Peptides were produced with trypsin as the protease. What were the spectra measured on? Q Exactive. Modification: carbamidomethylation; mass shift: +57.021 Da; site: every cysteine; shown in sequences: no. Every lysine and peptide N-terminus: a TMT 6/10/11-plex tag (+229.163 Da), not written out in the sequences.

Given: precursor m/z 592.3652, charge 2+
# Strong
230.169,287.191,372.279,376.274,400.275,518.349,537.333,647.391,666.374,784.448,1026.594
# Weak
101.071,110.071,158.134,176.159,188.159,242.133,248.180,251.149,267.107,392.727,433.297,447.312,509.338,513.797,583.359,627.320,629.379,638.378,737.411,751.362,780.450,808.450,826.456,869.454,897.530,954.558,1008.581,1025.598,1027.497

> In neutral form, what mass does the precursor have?
1182.716 Da, i.e. (m/z − 1.00728) × 2.

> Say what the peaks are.
y1 376.27, y2 447.31, y3 518.35, y4 647.39, y5 784.45, y5(2+) 392.73, y6 897.53, b1 287.19, b2 400.28, b3 537.33, b4 666.37, b5 737.41, b6 808.45, y4-H2O 629.38, a2 372.28, a3 509.34, a4 638.38, a6 780.45, precursor-H2O(2+) 583.36, internal LH 251.15, internal HE 267.11, imm. H 110.07, cleaved tag 230.17

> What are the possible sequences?
GLHEAAK
P(correct): 0.99

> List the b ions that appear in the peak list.
b1, b2, b3, b4, b5 and b6.

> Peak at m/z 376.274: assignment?
The peak at m/z 376.274 is y1: the last residue (K), charge 1+.

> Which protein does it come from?
40S ribosomal protein S12 (NEMVEDRAFT_v1g171532, A7SK96), residues 41 to 47.